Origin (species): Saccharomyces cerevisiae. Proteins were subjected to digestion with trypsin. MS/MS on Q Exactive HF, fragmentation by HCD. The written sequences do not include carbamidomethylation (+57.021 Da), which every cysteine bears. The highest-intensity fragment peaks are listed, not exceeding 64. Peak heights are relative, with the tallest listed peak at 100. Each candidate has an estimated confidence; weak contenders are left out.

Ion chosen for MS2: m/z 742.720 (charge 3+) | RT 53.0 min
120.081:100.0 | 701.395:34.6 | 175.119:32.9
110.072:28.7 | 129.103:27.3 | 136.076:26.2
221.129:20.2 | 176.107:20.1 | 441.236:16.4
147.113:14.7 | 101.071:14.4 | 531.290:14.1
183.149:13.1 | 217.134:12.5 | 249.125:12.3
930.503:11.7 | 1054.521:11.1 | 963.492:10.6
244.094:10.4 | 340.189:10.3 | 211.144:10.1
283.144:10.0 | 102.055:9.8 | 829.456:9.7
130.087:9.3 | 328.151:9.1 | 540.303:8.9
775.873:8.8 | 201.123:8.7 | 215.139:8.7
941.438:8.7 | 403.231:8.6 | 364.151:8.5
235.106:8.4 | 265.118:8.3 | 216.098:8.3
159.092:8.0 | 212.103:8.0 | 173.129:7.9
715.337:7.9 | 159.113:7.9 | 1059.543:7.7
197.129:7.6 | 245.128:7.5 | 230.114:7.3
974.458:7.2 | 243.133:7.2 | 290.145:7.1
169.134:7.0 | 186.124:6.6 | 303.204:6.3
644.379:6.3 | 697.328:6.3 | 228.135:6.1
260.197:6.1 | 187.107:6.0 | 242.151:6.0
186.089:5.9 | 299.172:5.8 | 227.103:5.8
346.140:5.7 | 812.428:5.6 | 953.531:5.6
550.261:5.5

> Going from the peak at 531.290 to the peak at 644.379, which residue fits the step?
The distance between the peaks is 113.089, which fits the residue mass of leucine or isoleucine (L/I), 113.084.

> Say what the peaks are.
101.07 → imm(Q)
102.06 → imm(E)
110.07 → imm(H)
120.08 → imm(F)
175.12 → y1
186.09 → QG internal
197.13 → LT-H2O internal
212.10 → TQ-H2O internal
215.14 → LT internal
221.13 → a2
227.10 → PE internal
230.11 → TQ internal
242.15 → LQ internal
243.13 → EL internal
249.13 → b2
290.15 → y2
299.17 → QGL internal
340.19 → PEL internal
346.14 → b3-H2O
364.15 → b3
403.23 → y3
531.29 → y4
644.38 → y5
697.33 → b6-H2O
701.40 → y6
715.34 → b6
812.43 → y7-NH3
829.46 → y7
930.50 → y8
941.44 → b8
1054.52 → b9
1059.54 → y9

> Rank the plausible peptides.
FTDLTHPELIETQGLQIDR 99%

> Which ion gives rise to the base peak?
Assignment for m/z 120.081: imm(F), i.e. the immonium ion of phenylalanine.

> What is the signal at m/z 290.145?
The peak at m/z 290.145 is assigned to y2, which represents the last 2 residues (DR), charge 1+.

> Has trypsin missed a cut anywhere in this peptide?
No.